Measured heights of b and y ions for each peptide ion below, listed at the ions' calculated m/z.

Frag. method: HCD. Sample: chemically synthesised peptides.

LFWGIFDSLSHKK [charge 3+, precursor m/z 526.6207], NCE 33
147.113 (110) (y1)
261.160 (350) (b2)
275.208 (130) (y2)
350.211 (70) (y6^2+)
407.725 (30) (y7^2+)
412.267 (110) (y3)
447.239 (20) (b3)
481.259 (290) (y8^2+)
499.299 (210) (y4)
504.261 (90) (b4)
537.801 (170) (y9^2+)
566.311 (699) (y10^2+)
612.383 (80) (y5)
617.345 (20) (b5)
659.351 (999) (y11^2+)
699.415 (280) (y6)
732.885 (210) (y12^2+)
814.442 (320) (y7)
961.510 (609) (y8)
1074.594 (90) (y9)
1131.616 (310) (y10)

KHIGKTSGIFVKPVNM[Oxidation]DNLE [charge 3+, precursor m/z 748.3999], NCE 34
148.060 (999) (y1)
261.145 (829) (y2)
266.161 (658) (b2)
376.724 (49) (b7^2+)
379.245 (756) (b3)
405.235 (98) (b8^2+)
436.267 (171) (b4)
461.777 (414) (b9^2+)
490.214 (24) (y4)
535.311 (439) (b10^2+)
564.362 (171) (b5)
584.846 (536) (b11^2+)
648.893 (146) (b12^2+)
665.409 (73) (b6)
697.419 (98) (b13^2+)
746.954 (122) (b14^2+)
752.441 (73) (b7)
803.975 (122) (b15^2+)
809.463 (122) (b8)
877.493 (98) (b16^2+)
922.547 (414) (b9)
935.006 (219) (b17^2+)
947.414 (171) (y8)
992.028 (463) (b18^2+)
1069.615 (195) (b10)
1168.684 (390) (b11)
1174.577 (49) (y10)
1296.779 (146) (b12)

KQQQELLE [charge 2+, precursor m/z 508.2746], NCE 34
148.060 (999) (y1)
261.145 (470) (y2)
378.206 (30) (b6^2+)
385.219 (30) (b3)
513.278 (50) (b4)
642.321 (80) (b5)
755.405 (649) (b6)
868.489 (100) (b7)

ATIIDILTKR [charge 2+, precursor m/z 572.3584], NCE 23
173.092 (160) (b2)
175.119 (120) (y1)
286.176 (170) (b3)
303.214 (50) (y2)
373.232 (30) (y6^2+)
399.260 (170) (b4)
404.262 (200) (y3)
429.774 (380) (y7^2+)
486.316 (999) (y8^2+)
514.287 (220) (b5)
517.346 (260) (y4)
536.840 (240) (y9^2+)
627.371 (100) (b6)
630.430 (330) (y5)
740.455 (40) (b7)
745.457 (929) (y6)
841.503 (20) (b8)
858.541 (759) (y7)
971.625 (220) (y8)

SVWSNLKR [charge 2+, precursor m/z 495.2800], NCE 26
175.119 (80) (y1)
187.108 (210) (b2)
303.214 (30) (y2)
309.190 (10) (y5^2+)
373.187 (40) (b3)
402.230 (999) (y6^2+)
416.298 (30) (y3)
451.764 (70) (y7^2+)
460.219 (10) (b4)
530.341 (110) (y4)
617.373 (430) (y5)
687.346 (20) (b6)
803.452 (899) (y6)

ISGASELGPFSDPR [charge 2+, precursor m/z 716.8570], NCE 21
201.123 (50) (b2)
258.145 (40) (b3)
272.172 (999) (y2)
329.182 (110) (b4)
387.199 (40) (y3)
416.214 (30) (b5)
474.231 (50) (y4)
545.257 (200) (b6)
552.770 (10) (y10^2+)
616.799 (100) (y12^2+)
658.341 (280) (b7)
660.315 (100) (y13^2+)
715.362 (150) (b8)
718.352 (330) (y6)
775.373 (679) (y7)
888.457 (240) (y8)
959.483 (30) (b10)
1017.500 (80) (y9)
1046.515 (20) (b11)
1104.532 (160) (y10)
1161.542 (380) (b12)
1175.569 (20) (y11)
1232.591 (40) (y12)
1319.623 (20) (y13)

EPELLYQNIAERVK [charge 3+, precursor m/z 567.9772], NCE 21
415.248 (20) (y7^2+)
479.277 (110) (y8^2+)
560.809 (999) (y9^2+)
602.362 (30) (y5)
617.351 (689) (y10^2+)
673.893 (230) (y11^2+)
738.414 (260) (y12^2+)

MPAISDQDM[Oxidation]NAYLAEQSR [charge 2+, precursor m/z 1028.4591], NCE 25
175.119 (300) (y1)
229.101 (180) (b2)
262.151 (210) (y2)
300.138 (589) (b3)
390.210 (450) (y3)
413.222 (539) (b4)
500.254 (220) (b5)
519.252 (599) (y4)
590.289 (999) (y5)
615.281 (300) (b6)
703.373 (629) (y6)
743.339 (110) (b7)
858.366 (260) (b8)
866.437 (509) (y7)
937.474 (370) (y8)
962.939 (460) (y17^2+)
1051.517 (210) (y9)
1190.482 (90) (b11)
1198.552 (290) (y10)
1313.579 (200) (y11)
1353.545 (130) (b12)
1441.638 (210) (y12)
1466.629 (170) (b13)
1537.666 (110) (b14)
1556.665 (240) (y13)
1643.697 (669) (y14)

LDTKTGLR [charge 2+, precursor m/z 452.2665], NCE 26
175.119 (50) (y1)
229.118 (180) (b2)
287.687 (50) (y5^2+)
330.166 (40) (b3)
338.211 (999) (y6^2+)
345.224 (110) (y3)
395.725 (410) (y7^2+)
446.272 (569) (y4)
458.261 (10) (b4)
559.309 (20) (b5)
574.367 (170) (y5)
675.415 (260) (y6)
790.442 (120) (y7)

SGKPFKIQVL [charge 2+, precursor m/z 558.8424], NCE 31
132.102 (80) (y1)
145.061 (40) (b2)
231.170 (190) (y2)
273.156 (270) (b3)
359.229 (40) (y3)
370.208 (30) (b4)
379.732 (20) (b7^2+)
422.768 (90) (y7^2+)
443.761 (130) (b8^2+)
472.313 (20) (y4)
486.816 (140) (y8^2+)
493.295 (310) (b9^2+)
515.326 (10) (y9^2+)
517.277 (70) (b5)
600.408 (60) (y5)
645.372 (60) (b6)
747.476 (50) (y6)
758.456 (100) (b7)
844.529 (999) (y7)
886.515 (170) (b8)
985.583 (40) (b9)

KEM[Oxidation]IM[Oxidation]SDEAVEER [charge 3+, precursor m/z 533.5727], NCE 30
175.119 (140) (y1)
258.145 (30) (b2)
259.636 (20) (b4^2+)
266.640 (150) (y4^2+)
302.158 (40) (y5^2+)
304.162 (360) (y2)
333.153 (230) (b5^2+)
376.669 (40) (b6^2+)
405.180 (130) (b3)
433.204 (949) (y3)
498.704 (60) (b8^2+)
518.264 (519) (b4)
532.273 (999) (y4)
603.310 (829) (y5)
665.300 (240) (b5)
732.352 (430) (y6)
752.332 (90) (b6)
847.379 (90) (y7)
867.359 (230) (b7)
934.411 (180) (y8)
996.401 (200) (b8)
1067.438 (160) (b9)

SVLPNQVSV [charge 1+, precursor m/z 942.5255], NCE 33
187.108 (150) (b2)
205.118 (70) (y2)
300.192 (90) (b3)
432.245 (130) (y4)
511.287 (70) (b5)
546.288 (40) (y5)
639.346 (200) (b6)
643.341 (999) (y6)
738.414 (150) (b7)
756.425 (280) (y7)